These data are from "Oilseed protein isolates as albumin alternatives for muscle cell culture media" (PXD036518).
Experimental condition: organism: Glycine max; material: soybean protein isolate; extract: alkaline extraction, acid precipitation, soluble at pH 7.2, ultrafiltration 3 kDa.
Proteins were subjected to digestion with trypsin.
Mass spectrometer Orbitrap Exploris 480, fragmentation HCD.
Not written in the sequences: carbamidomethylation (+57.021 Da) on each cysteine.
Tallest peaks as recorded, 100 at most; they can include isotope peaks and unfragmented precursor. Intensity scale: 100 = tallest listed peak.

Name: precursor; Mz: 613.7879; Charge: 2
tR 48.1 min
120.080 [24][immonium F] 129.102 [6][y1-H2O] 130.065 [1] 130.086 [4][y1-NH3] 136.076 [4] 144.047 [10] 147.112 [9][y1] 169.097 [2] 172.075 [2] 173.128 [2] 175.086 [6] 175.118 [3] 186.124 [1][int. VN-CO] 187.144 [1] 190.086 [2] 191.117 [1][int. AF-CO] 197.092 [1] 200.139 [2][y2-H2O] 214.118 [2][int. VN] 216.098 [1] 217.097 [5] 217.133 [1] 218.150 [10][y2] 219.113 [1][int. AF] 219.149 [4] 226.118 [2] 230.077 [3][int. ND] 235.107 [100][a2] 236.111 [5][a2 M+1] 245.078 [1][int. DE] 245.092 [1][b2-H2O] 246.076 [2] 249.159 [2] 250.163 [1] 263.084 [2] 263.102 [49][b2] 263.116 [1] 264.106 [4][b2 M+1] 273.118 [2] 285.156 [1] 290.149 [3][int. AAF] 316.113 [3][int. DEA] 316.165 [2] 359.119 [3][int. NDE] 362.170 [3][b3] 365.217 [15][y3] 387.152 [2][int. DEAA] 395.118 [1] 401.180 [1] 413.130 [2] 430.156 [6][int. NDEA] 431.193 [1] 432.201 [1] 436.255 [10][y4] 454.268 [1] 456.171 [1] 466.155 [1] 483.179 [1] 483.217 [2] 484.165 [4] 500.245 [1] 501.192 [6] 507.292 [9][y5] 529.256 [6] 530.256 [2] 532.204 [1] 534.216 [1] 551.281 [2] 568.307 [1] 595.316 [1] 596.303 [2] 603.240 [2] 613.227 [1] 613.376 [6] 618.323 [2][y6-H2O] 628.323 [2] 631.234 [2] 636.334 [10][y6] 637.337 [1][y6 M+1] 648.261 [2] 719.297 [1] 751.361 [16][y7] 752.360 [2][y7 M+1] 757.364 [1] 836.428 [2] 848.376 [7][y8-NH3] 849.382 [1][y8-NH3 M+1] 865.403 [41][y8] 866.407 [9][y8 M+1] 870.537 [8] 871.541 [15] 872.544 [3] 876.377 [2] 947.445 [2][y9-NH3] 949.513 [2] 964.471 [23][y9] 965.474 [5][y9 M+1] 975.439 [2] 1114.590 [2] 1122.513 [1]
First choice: DFVNDEAAFAK - 0.99
Chemical formula: C55H79N13O19 | Share of listed intensity explained: 72% | Backbone bonds with an ion: 9 of 10 | Measured neutral mass: 1225.561 Da | Stretches of unproven order: D1-F2